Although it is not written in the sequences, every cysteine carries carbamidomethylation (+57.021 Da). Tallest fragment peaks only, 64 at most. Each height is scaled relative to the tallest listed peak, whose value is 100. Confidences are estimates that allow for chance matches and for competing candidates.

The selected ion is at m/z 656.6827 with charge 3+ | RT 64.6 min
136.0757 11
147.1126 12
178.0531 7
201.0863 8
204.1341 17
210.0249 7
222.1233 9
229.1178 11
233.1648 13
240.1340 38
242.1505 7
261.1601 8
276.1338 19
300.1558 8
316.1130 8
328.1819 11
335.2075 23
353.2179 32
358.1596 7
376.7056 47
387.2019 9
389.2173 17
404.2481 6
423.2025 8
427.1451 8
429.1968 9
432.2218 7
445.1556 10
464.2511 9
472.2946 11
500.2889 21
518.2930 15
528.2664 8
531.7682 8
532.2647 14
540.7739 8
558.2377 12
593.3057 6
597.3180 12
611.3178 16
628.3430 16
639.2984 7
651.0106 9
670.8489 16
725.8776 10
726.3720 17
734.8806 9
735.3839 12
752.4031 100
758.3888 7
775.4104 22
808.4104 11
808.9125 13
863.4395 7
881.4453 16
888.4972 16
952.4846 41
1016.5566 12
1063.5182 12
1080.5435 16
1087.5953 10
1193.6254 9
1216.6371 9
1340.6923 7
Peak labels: y1 (147.1126) | internal-AE (201.0863) | y2 (204.1341) | b2-18 (222.1233) | internal-LF-28 (233.1648) | b2 (240.1340) | internal-LQ (242.1505) | internal-LF (261.1601) | internal-FQ (276.1338) | y6(2+) (328.1819) | b3-18 (335.2075) | b3 (353.2179) | y7(2+) (376.7056) | internal-LFQ (389.2173) | y4 (404.2481) | internal-FQF (423.2025) | y8-18(2+) (432.2218) | a4 (472.2946) | b4 (500.2889) | y5 (518.2930) | y10-18(2+) (531.7682) | y10-17(2+) (532.2647) | y10(2+) (540.7739) | y11(2+) (597.3180) | b5-17 (611.3178) | b5 (628.3430) | parent-17(3+) (651.0106) | y12(2+) (670.8489) | b12(2+) (725.8776) | y13-17(2+) (726.3720) | y13(2+) (734.8806) | y7-17 (735.3839) | y7 (752.4031) | b6-17 (758.3888) | b6 (775.4104) | y14(2+) (808.4104) | y14(2+)+i (808.9125) | y8-18 (863.4395) | y8 (881.4453) | b7 (888.4972) | y9 (952.4846) | b8 (1016.5566) | y10-17 (1063.5182) | y10 (1080.5435) | b9 (1087.5953) | y11 (1193.6254) | b10 (1216.6371) | y12 (1340.6923)
First choice: [Gln->pyro-Glu]-QKLFQFLQAEPHNSLGK, probability 0.99
Calculated mass: 1967.0265 Da | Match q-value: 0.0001 | Protein match: Enhancer of mRNA-decapping protein 4 (EDC4, Q6P2E9) | Location: 1367-1383 | Taxon: Homo sapiens | Observed mass: 1967.026 Da

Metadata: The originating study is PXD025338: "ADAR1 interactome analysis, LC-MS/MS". Sample species: Homo sapiens. Sample conditions: strain: HEK-293T; material: cells. Digestion protease: trypsin. MS/MS on Q Exactive, fragmentation by HCD.